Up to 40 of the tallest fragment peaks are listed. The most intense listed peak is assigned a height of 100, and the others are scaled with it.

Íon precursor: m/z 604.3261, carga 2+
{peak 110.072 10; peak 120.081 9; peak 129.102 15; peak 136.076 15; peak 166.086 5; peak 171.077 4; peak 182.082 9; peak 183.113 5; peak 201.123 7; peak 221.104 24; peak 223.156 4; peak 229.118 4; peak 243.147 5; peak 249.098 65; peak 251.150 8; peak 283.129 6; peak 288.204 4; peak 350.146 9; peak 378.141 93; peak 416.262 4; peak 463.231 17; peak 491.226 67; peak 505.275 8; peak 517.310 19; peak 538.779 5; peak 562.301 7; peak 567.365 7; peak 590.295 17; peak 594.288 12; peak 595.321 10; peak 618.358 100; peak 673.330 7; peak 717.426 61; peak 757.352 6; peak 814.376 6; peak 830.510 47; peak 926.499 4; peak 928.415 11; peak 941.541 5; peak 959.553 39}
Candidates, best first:
- [Gln->pyro-Glu]-QHELVTTQRL [99%]
Elemental formula: C52H86N16O17
Error: +1.6 ppm
Intensity explained: 82%
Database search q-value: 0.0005
Protein match: HAUS augmin-like complex subunit 8 (HAUS8, Q9BT25)
Residues: 266-275
Protein's organism: Homo sapiens
Precursor neutral mass: 1206.638 Da
Stretches of unproven order: Q1-H2
Marked peaks: 288.204 [y2] | 416.262 [y3] | 517.310 [y4] | 618.358 [y5] | 717.426 [y6] | 830.510 [y7] | 959.553 [y8] | 249.098 [b2] | 378.141 [b3] | 491.226 [b4] | 590.295 [b5] | 538.779 [b9^2] | 941.541 [y8-H2O] | 673.330 [b6-H2O] | 221.104 [a2] | 350.146 [a3] | 463.231 [a4] | 562.301 [a5] | 595.321 [prec-H2O^2] | 183.113 [VT-H2O internal] | 201.123 [VT internal] | 110.072 [imm(H)]

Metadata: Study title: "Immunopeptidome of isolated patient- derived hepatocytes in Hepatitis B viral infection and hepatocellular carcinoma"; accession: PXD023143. Sampled organism(s): Homo sapiens. Experimental condition: extract: HLA-I bound peptides (immunoprecipitation). The samples were not digested with a protease. Mass spectrometer: Orbitrap Fusion Lumos. Fragmentation method: HCD.